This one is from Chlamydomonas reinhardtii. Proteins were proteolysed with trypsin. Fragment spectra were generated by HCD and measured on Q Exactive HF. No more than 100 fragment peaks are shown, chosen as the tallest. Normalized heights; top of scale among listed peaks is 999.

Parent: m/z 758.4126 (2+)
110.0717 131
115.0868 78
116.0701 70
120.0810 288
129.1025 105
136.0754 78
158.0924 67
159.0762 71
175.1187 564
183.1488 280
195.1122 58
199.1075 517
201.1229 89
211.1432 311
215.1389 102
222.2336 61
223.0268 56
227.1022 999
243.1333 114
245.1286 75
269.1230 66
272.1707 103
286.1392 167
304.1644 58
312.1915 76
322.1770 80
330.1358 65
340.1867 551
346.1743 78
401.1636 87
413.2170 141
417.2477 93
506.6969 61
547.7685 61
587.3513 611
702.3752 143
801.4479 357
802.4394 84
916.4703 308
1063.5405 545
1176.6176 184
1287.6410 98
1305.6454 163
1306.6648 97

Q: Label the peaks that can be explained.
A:
mz,ion
175.1187,y1+
304.1644,y2+
417.2477,y3+
587.3513,y5+
702.3752,y6+
801.4479,y7+
916.4703,y8+
1063.5405,y9+
1176.6176,y10+
1305.6454,y11+
211.1432,b2+
340.1867,b3+
158.0924,y1-NH3+
1287.6410,y11-H2O+
322.1770,b3-H2O+
183.1488,a2+
312.1915,a3+
199.1075,int(PE-CO)
215.1389,int(EL-CO)
227.1022,int(PE)
243.1333,int(EL)
286.1392,int(VDA)
401.1636,int(DVDA)
120.0810,F immonium

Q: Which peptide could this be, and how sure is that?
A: LPELFDVDAVIER (confidence 99%)

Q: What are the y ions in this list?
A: y1, y2, y3, y5, y6, y7, y8, y9, y10 and y11.